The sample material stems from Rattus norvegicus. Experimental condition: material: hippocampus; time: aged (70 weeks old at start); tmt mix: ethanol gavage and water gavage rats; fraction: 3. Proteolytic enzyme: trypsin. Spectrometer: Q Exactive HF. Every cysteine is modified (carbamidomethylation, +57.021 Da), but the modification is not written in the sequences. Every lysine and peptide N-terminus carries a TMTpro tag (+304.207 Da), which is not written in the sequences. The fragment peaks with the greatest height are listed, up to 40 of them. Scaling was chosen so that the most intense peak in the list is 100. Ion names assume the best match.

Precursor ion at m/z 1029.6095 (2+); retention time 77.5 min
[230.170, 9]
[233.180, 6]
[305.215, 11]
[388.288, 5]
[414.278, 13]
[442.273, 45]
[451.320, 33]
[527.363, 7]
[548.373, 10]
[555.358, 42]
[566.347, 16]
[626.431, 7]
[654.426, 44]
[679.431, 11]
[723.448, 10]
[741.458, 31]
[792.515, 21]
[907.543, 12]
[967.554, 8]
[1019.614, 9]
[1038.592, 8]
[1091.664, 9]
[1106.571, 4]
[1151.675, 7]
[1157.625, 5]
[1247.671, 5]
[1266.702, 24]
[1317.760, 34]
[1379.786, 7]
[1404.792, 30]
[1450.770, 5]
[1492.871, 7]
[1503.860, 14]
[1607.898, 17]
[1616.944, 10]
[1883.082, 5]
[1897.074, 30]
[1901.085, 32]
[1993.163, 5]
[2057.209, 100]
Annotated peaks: y1 = 451.320, y2 = 566.347, y3 = 679.431, y4 = 792.515, y5 = 907.543, y7 = 1091.664, y9 = 1317.760, y10 = 1404.792, y11 = 1503.860, y12 = 1616.944, b1 = 442.273, b2 = 555.358, b3 = 654.426, b4 = 741.458, b6 = 967.554, b7 = 1038.592, b8 = 1151.675, b9 = 1266.702, b10 = 1379.786, b11 = 1492.871, b12 = 1607.898, b4-H2O = 723.448, a1 = 414.278, a2 = 527.363, a3 = 626.431, intact tag = 305.215
Shortlist:
1. HLVSPEALDLLDK: confident
Elemental formula: C81[13C]14H158N18[15N]4O27 | Precursor mass error: +1.3 ppm | Protein match: Casein kinase II subunit alpha (Csnk2a2, F7FH41) | Residues: 404-416 | Protein's organism: Rattus norvegicus | Residues whose order the peaks leave open: P5-E6